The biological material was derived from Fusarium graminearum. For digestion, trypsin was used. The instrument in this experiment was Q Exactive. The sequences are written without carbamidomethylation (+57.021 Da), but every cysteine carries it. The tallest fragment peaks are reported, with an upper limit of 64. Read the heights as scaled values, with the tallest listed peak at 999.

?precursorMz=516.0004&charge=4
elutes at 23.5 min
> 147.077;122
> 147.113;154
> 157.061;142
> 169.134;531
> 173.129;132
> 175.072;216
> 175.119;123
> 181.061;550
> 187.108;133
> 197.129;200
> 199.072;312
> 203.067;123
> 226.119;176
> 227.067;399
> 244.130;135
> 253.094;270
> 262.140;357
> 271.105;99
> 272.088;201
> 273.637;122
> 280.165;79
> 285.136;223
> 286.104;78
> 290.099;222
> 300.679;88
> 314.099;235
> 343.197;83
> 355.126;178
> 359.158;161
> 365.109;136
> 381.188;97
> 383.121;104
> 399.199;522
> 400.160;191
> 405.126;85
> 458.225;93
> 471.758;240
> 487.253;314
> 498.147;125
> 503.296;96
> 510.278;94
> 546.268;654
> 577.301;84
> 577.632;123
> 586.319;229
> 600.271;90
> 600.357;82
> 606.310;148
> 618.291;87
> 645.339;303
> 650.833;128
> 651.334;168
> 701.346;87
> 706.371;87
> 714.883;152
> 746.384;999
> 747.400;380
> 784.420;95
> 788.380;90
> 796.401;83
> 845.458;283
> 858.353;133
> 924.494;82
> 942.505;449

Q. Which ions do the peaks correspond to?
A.
147.113  y1 +K
262.140  y2 +D
399.199  y3 +H
546.268  y4 +F
273.637  y4++
645.339  y5 +V
746.384  y6 +T
845.458  y7 +V
942.505  y8 +P
471.758  y8++
650.833  y11++ +DDK
714.883  y12++ +K
577.301  y15+++ +SDV
606.310  y16+++ +S
244.130  y2-H2O
381.188  y3-H2O
924.494  y8-H2O
706.371  y12-NH3++
227.067  b2-H2O
314.099  b3-H2O
858.353  b8-H2O
147.077  internal SS-CO
157.061  internal SS-H2O
169.134  internal PV-CO
175.072  internal SS
197.129  internal PV
203.067  internal DS
253.094  internal HD
272.088  internal DSS-H2O
285.136  internal FH
290.099  internal DSS
343.197  internal DVK
359.158  internal KDD
400.160  internal FHD
405.126  internal DSSD
458.225  internal DVKD
487.253  internal KDDK
577.632  y15+++ M+1
651.334  y11++ M+1

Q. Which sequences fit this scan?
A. EDSSDVKDDKPVTVFHDK, 0.99

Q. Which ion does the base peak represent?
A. mz=746.384; ion=y6; description=the last 6 residues (TVFHDK), charge 1+

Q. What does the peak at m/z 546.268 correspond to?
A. The peak at m/z 546.268 is assigned to y4, which represents the last 4 residues (FHDK), charge 1+.

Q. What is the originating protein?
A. Uncharacterized protein (FUG_LOCUS431643, A0A2H3FS21, Gibberella zeae), residues 28 to 45.